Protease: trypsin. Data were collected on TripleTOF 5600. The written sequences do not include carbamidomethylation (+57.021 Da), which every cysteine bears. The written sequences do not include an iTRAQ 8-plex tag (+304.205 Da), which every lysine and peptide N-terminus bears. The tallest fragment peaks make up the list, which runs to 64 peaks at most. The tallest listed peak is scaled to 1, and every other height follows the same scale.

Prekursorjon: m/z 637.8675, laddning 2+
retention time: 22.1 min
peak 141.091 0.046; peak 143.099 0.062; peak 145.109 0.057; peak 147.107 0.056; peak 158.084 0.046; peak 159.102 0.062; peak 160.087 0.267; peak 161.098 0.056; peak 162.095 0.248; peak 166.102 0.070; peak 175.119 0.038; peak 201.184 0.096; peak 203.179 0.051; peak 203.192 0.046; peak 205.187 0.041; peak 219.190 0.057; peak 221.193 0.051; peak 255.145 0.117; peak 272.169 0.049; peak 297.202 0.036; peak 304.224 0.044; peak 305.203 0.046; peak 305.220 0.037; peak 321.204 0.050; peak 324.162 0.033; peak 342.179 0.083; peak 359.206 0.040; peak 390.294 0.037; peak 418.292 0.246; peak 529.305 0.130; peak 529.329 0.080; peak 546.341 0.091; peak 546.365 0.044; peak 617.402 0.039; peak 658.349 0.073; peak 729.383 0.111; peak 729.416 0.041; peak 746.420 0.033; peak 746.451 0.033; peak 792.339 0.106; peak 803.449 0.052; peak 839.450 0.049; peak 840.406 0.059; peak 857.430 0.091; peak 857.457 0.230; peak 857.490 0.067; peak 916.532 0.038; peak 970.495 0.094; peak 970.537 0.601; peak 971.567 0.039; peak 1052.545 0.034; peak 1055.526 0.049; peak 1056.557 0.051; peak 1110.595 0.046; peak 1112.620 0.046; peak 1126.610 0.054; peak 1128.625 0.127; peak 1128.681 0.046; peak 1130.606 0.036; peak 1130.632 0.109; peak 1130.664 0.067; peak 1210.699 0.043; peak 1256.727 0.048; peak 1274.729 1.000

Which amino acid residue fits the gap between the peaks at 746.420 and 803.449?
Gap 57.029: glycine (G), residue mass 57.021.

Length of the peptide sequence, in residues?
A total of 9 residues.

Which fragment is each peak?
175.119 y1, 272.169 y2, 359.206 y3, 529.305 y5, 658.349 y6, 729.383 y7, 857.457 y8, 418.292 b1, 546.365 b2, 617.402 b3, 746.420 b4, 803.449 b5, 916.532 b6, 255.145 y2-NH3, 342.179 y3-NH3, 839.450 y8-H2O, 840.406 y8-NH3, 529.329 b2-NH3, 729.416 b4-NH3, 390.294 a1, 1274.729 precursor

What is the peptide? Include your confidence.
LQAEGLSPR
Conf.: confident, 99%
Close rivals: none

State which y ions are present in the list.
y1, y2, y3, y5, y6, y7 and y8.

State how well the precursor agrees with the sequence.
Computed m/z 637.8721, giving -7.3 ppm error.

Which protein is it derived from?
Carbonyl reductase [NADPH] 1 (Cbr1, P48758), residues 50 to 58; number of other genes with the same peptide: 1.

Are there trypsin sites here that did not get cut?
No, none.